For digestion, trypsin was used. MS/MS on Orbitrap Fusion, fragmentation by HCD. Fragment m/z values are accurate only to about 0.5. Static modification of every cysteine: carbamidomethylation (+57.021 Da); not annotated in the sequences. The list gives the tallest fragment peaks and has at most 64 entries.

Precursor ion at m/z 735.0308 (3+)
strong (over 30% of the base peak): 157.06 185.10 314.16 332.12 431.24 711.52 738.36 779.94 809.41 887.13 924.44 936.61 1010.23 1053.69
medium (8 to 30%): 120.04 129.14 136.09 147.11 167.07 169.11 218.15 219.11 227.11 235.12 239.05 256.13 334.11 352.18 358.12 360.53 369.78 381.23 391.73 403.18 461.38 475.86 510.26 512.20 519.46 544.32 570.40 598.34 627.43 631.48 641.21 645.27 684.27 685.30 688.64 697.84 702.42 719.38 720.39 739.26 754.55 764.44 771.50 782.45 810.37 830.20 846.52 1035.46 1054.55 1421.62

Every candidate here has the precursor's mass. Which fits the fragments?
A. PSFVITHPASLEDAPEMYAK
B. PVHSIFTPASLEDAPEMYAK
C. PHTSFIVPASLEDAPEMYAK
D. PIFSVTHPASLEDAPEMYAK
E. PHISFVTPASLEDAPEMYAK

Selected: A, PSFVITHPASLEDAPEMYAK. In terms of matched b and y ions, the counts are 30 for A, 21 for B, 22 for C, 25 for D and 21 for E.

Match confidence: 99%
Annotation: F immonium = 120.04, y1-H2O = 129.14, Y immonium = 136.09, y1 = 147.11, a2 = 157.06, b2-H2O = 167.07, b2 = 185.10, y2 = 218.15, b3-H2O = 314.16, b3 = 332.12, y6 2+ = 369.78, y3 = 381.23, b7 2+ = 391.73, b4 = 431.24, b9 2+ = 475.86, b10-H2O 2+ = 510.26, y4 = 512.20, b10 2+ = 519.46, b5 = 544.32, y11 2+ or b6-H2O = 627.43, b12-H2O 2+ = 631.48, y5 = 641.21, b6 = 645.27, b13 2+ = 697.84, y13 2+ = 711.52, y6 = 738.36, y6 isotope = 739.26, b7-H2O = 764.44, y14 2+ = 779.94, b7 = 782.45, y7 = 809.41, y7 isotope = 810.37, b16 2+ = 846.52, y16 2+ = 887.13, y8 = 924.44, y17 2+ = 936.61, y18 2+ = 1010.23, y9-H2O = 1035.46, y19 2+ = 1053.69, y13 = 1421.62